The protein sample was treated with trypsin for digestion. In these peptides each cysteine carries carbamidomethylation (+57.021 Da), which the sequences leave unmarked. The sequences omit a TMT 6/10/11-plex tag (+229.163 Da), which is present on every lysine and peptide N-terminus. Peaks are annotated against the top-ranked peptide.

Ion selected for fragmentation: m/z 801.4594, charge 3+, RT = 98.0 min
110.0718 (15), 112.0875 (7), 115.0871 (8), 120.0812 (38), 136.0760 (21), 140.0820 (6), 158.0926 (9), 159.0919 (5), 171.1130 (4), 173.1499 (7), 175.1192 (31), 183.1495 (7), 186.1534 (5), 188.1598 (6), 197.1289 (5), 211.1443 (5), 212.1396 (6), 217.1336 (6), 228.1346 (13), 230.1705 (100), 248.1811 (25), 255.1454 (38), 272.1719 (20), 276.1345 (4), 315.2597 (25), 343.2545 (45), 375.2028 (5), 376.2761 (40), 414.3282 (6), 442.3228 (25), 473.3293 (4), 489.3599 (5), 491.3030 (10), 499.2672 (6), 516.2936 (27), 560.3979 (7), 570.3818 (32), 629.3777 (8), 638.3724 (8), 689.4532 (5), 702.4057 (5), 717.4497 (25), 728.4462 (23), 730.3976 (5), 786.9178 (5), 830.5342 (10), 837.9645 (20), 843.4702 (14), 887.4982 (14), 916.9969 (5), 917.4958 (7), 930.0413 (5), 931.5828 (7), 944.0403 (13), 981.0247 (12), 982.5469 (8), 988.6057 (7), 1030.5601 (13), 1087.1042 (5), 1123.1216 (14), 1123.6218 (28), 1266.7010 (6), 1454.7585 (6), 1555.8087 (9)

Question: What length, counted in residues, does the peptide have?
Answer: It has 19 residues.

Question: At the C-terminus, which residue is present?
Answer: Arginine (R)

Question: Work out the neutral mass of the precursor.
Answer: The calculation (m/z − 1.00728) × 3 returns 2401.356 Da.

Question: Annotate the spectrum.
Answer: [(175.12, "y1+ +R"), (272.17, "y2+ +P"), (516.29, "y4+ +PF"), (629.38, "y5+ +I"), (728.45, "y6+ +V"), (843.47, "y7+ +D"), (786.92, "y14++"), (917.00, "y16++ +FI"), (981.02, "y17++ +Q"), (1030.56, "y18++ +V"), (343.25, "b1+ +L"), (442.32, "b2+ +V"), (570.38, "b3+ +Q"), (717.45, "b4+ +F"), (830.53, "b5+ +I"), (931.58, "b6+ +T"), (988.61, "b7+ +G"), (837.96, "b13++"), (887.50, "b14++ +V"), (944.04, "b15++ +I"), (158.09, "y1-NH3+"), (255.15, "y2-NH3+"), (499.27, "y4-NH3+"), (982.55, "y8-NH3+"), (1266.70, "y11-NH3+"), (1454.76, "y13-NH3+"), (1555.81, "y14-NH3+"), (315.26, "a1+"), (414.33, "a2+"), (689.45, "a4+"), (183.15, "int(IP-CO)"), (211.14, "int(IP)"), (228.13, "int(VQ)"), (276.13, "int(QF)"), (375.20, "int(VQF)"), (112.09, "Imm-R-NH3"), (120.08, "Imm-F"), (230.17, "whole tag"), (917.50, "y16++ iso1")]

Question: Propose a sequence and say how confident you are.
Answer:
1) LVQFITGMGNIRDVIPFPR	99%

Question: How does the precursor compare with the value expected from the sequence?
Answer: Compared with the calculated m/z (801.4575), the error amounts to +2.4 ppm.